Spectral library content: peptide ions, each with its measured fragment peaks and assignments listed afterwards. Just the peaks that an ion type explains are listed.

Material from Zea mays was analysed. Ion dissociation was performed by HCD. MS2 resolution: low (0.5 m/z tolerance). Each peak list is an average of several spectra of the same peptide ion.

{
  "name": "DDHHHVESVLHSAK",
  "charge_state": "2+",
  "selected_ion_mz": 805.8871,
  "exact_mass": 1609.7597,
  "mz": [797.38,1106.71,505.28,691.24,368.25,614.33,442.45,1169.66,969.75,1107.74,642.38,741.67,870.66,350.19,305.31,622.59,1243.77,555.45,871.60,1038.50,487.25,477.33,970.59],
  "h": [100,91,72,66,66,57,53,49,48,47,44,41,38,36,36,30,26,25,24,23,21,21,18],
  "assignment": ["prec-H2O²⁺","y10","b4","y12²⁺","b3","a5","y4","b10","y9","y10+i","b5","y7","y8","b3-H2O","y3","y11²⁺","y11","y5","y8+i","b9-H2O","b4-H2O","a4","y9+i"]
}
Match probability: 99%